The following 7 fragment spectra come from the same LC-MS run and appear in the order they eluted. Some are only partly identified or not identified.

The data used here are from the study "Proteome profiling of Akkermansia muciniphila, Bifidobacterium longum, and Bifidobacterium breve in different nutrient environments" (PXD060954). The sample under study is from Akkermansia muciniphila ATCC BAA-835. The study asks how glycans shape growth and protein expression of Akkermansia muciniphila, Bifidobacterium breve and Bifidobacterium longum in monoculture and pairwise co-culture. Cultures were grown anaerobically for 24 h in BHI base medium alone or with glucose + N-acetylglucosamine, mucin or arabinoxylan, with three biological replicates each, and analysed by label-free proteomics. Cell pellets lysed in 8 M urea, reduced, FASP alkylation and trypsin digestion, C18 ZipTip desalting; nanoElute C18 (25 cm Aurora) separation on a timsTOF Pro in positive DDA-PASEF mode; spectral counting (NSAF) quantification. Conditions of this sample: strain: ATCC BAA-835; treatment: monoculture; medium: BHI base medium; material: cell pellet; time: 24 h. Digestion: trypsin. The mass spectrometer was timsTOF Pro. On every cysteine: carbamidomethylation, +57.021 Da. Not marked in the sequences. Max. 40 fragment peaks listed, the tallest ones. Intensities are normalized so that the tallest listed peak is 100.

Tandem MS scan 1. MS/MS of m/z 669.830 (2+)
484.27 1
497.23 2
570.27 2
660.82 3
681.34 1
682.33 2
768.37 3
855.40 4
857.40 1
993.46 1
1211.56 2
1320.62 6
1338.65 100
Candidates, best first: {"KAFHSSGTAYNR": "probable"}
Mods: none
Intensity explained: 90%
Cleavages seen: 4 of 11
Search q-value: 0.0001
Residues whose order the peaks leave open: K1-A2, F3-H4, G7-R12
Labelled peaks: 681.34 [y6]; 768.37 [y7]; 855.40 [y8]; 570.27 [y10++]; 484.27 [b4]; 660.82 [p-H2O++]; 1338.65 [p]

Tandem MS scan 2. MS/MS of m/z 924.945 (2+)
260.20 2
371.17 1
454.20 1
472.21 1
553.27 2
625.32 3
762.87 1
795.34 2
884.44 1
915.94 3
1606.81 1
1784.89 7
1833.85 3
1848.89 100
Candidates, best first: {"NQQTVANHM(ox)AIYSDLK": "probable"}
Mods: oxidation on M9
Intensity explained: 91%
Cleavages seen: 5 of 15
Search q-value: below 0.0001
Residues whose order the peaks leave open: N1-Q2, V5-I11, Y12-D14, L15-K16
Labelled peaks: 260.20 [y2]; 625.32 [y5]; 1606.81 [y14]; 371.17 [b3]; 472.21 [b4]; 795.34 [b14++]; 454.20 [b4-H2O]; 553.27 [b5-H2O]; 915.94 [p-H2O++]; 1848.89 [p]

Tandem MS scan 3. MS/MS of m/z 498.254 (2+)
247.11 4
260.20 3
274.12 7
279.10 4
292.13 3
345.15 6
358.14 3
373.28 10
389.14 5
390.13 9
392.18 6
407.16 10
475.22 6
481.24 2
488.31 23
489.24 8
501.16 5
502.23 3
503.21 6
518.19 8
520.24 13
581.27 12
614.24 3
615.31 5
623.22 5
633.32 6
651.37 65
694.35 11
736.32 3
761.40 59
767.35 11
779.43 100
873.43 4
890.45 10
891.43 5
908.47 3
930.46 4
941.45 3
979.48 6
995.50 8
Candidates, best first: {"SEQYDLLK": "secure"}
Mods: none
Intensity explained: 73%
Cleavages seen: 6 of 7
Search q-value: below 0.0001
Residues whose order the peaks leave open: L7-K8
Labelled peaks: 260.20 [y2]; 373.28 [y3]; 488.31 [y4]; 651.37 [y5]; 779.43 [y6]; 908.47 [y7]; 345.15 [b3]; 623.22 [b5]; 736.32 [b6]; 761.40 [y6-H2O]; 890.45 [y7-H2O]; 891.43 [y7-NH3]; 489.24 [p-H2O++]; 995.50 [p]; 279.10 [YD internal]; 392.18 [YDL internal]; 407.16 [QYD internal]; 520.24 [QYDL internal]

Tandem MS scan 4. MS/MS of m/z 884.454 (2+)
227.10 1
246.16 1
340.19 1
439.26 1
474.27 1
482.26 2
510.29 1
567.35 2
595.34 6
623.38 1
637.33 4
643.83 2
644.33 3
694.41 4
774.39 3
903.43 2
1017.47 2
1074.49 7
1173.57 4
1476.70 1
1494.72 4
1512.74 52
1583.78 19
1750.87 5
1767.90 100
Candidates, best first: {"ALAPEIVGNEHYEVAR": "secure"}
Mods: none
Intensity explained: 94%
Cleavages seen: 11 of 15
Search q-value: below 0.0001
Residues whose order the peaks leave open: A1-L2, P4-E5, E13-V14, A15-R16
Labelled peaks: 246.16 [y2]; 474.27 [y4]; 637.33 [y5]; 774.39 [y6]; 903.43 [y7]; 1017.47 [y8]; 1074.49 [y9]; 1173.57 [y10]; 643.83 [y11++]; 1512.74 [y13]; 1583.78 [y14]; 482.26 [b5]; 595.34 [b6]; 694.41 [b7]; 1494.72 [y13-H2O]; 1767.90 [p]; 227.10 [PE internal]; 340.19 [PEI internal]; 439.26 [PEIV internal]

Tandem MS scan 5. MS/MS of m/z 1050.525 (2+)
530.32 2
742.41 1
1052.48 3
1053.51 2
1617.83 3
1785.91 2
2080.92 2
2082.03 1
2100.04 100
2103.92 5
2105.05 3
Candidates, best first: {"EANPAPVCVYKEPDLIER": "uncertain"}
Labelled peaks: 530.32 [y4]; 742.41 [y6]; 1617.83 [y13]; 1785.91 [y15]; 2100.04 [p]

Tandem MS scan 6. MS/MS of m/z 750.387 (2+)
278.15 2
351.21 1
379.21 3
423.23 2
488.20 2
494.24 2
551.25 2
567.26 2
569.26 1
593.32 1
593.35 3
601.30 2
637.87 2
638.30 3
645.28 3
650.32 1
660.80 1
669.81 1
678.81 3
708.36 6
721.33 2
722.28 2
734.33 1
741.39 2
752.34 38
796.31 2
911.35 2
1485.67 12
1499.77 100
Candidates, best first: {"HGALGDVVLAMGTMK": "probable"}
Mods: none
Intensity explained: 57%
Cleavages seen: 6 of 14
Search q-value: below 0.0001
Residues whose order the peaks leave open: H1-L4, G5-D6, V8-L9, M11-T13, M14-K15
Labelled peaks: 278.15 [y2]; 567.26 [y5]; 638.30 [y6]; 379.21 [b4]; 551.25 [b6]; 650.32 [b7]; 351.21 [a4]; 741.39 [p-H2O++]; 1499.77 [p]

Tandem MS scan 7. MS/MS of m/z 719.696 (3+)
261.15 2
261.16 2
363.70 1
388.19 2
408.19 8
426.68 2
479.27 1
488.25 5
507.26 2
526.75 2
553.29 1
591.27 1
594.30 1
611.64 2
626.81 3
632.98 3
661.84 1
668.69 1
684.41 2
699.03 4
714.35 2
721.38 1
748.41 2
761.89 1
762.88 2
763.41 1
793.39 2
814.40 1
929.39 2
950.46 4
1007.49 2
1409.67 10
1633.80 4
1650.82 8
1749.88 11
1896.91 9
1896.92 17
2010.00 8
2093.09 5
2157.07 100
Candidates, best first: {"FIM(ox)VQLPELTDEKSEAYK": "probable"}
Mods: oxidation on M3
Intensity explained: 77%
Cleavages seen: 6 of 17
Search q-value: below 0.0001
Residues whose order the peaks leave open: P7-K18
Labelled peaks: 1409.67 [y12]; 761.89 [y13++]; 1650.82 [y14]; 1749.88 [y15]; 1896.92 [y16]; 632.98 [y16+++]; 2010.00 [y17]; 261.16 [b2]; 408.19 [b3]; 507.26 [b4]; 748.41 [b6]; 1633.80 [y14-NH3]; 684.41 [b6-CH4SO]; 2157.07 [p]; 488.25 [IM(ox)VQ internal]